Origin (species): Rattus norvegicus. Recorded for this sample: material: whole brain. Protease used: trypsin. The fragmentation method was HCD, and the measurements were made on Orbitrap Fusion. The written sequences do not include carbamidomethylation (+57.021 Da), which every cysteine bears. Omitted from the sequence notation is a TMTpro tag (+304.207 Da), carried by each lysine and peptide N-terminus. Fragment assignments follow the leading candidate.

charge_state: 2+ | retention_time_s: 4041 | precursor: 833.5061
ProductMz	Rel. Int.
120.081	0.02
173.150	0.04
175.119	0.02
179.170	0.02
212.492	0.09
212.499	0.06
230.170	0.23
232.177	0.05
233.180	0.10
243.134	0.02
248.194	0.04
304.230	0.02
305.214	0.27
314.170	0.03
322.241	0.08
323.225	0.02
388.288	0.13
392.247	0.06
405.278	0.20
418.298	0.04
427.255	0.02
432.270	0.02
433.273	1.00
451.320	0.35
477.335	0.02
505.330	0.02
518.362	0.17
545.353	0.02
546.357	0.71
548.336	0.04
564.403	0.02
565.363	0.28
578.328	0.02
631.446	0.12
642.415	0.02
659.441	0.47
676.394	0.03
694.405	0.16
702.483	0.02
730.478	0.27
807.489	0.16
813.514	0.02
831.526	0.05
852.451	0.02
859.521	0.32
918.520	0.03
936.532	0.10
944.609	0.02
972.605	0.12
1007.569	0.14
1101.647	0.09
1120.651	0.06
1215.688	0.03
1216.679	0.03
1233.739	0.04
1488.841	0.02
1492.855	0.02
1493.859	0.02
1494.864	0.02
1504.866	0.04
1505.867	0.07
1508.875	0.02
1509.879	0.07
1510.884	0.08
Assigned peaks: 451.320: y_1, 565.363: y_2, 694.405: y_3, 807.489: y_4, 936.532: y_5, 1007.569: y_6, 1120.651: y_7, 1233.739: y_8, 433.273: b_1, 546.357: b_2, 659.441: b_3, 730.478: b_4, 859.521: b_5, 972.605: b_6, 1101.647: b_7, 1215.688: b_8, 548.336: y_2-NH3, 676.394: y_3-H2O, 918.520: y_5-H2O, 642.415: b_3-NH3, 405.278: a_1, 518.362: a_2, 631.446: a_3, 702.483: a_4, 831.526: a_5, 944.609: a_6, 243.134: int. EL, 314.170: int. IAE, 427.255: int. LIAE, 305.214: intact tag
Rank 1: QLIAELENK
Match confidence: 0.99
Modified residues: only the fixed ones | Error: +1.1 ppm | Explained intensity: 77% | Bond coverage: 8 of 8 | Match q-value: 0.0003 | Stretches of unproven order: none